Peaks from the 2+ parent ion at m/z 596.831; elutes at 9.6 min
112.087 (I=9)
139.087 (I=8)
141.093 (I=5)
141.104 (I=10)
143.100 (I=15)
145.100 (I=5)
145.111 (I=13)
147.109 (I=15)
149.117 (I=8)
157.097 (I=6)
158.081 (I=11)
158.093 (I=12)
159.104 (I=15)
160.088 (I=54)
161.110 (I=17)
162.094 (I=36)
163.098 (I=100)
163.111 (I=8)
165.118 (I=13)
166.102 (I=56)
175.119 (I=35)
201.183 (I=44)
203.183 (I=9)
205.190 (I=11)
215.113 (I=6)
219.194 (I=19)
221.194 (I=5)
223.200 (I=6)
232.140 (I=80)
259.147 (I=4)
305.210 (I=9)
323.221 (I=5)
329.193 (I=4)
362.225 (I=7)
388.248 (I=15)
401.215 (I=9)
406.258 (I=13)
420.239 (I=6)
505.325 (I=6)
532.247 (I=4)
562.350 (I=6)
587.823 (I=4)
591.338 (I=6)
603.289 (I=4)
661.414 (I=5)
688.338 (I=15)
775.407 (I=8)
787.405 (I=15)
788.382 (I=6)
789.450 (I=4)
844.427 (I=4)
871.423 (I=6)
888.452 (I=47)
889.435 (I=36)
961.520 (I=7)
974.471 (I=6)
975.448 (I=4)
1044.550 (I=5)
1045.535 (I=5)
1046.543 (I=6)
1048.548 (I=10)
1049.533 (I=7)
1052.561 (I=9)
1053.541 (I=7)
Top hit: [+304.2054]-TVGVQGDGR, very strong, 99%
Share of listed intensity explained: 24%
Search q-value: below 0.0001
From protein: GMP synthase [glutamine-hydrolyzing] (A0A3Q1HD42)
Taxon: Acanthochromis polyacanthus
Neutral mass: 1191.647 Da
Ion assignments:
112.087 (I=9) (Imm-R-NH3)
139.087 (I=8) (?)
141.093 (I=5) (?)
141.104 (I=10) (?)
143.100 (I=15) (?)
145.100 (I=5) (?)
145.111 (I=13) (?)
147.109 (I=15) (?)
149.117 (I=8) (?)
157.097 (I=6) (?)
158.081 (I=11) (?)
158.093 (I=12) (y1-NH3)
159.104 (I=15) (?)
160.088 (I=54) (?)
161.110 (I=17) (?)
162.094 (I=36) (?)
163.098 (I=100) (?)
163.111 (I=8) (?)
165.118 (I=13) (?)
166.102 (I=56) (?)
175.119 (I=35) (y1)
201.183 (I=44) (?)
203.183 (I=9) (?)
205.190 (I=11) (?)
215.113 (I=6) (y2-NH3)
219.194 (I=19) (?)
221.194 (I=5) (?)
223.200 (I=6) (?)
232.140 (I=80) (y2)
259.147 (I=4) (?)
305.210 (I=9) (cleaved tag)
323.221 (I=5) (?)
329.193 (I=4) (?)
362.225 (I=7) (?)
388.248 (I=15) (?)
401.215 (I=9) (?)
406.258 (I=13) (b1)
420.239 (I=6) (?)
505.325 (I=6) (b2)
532.247 (I=4) (y5)
562.350 (I=6) (b3)
587.823 (I=4) (prec-H2O++)
591.338 (I=6) (?)
603.289 (I=4) (?)
661.414 (I=5) (b4)
688.338 (I=15) (y7)
775.407 (I=8) (?)
787.405 (I=15) (y8)
788.382 (I=6) (?)
789.450 (I=4) (?)
844.427 (I=4) (?)
871.423 (I=6) (?)
888.452 (I=47) (?)
889.435 (I=36) (?)
961.520 (I=7) (b7)
974.471 (I=6) (?)
975.448 (I=4) (?)
1044.550 (I=5) (?)
1045.535 (I=5) (?)
1046.543 (I=6) (?)
1048.548 (I=10) (?)
1049.533 (I=7) (?)
1052.561 (I=9) (?)
1053.541 (I=7) (?)

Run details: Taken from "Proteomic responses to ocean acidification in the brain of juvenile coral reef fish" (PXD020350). Sampled organism(s): Acanthochromis polyacanthus. Experimental condition: material: whole brain; time: juvenile, 5 weeks old; extract: protein, tryptic peptides, SCX fractionated; mixed channels: control and elevated CO2 (short-term, long-term, inter-generational) for sensitive and tolerant parental phenotypes. For digestion, trypsin was used. Mass spectrometer: Q Exactive HF.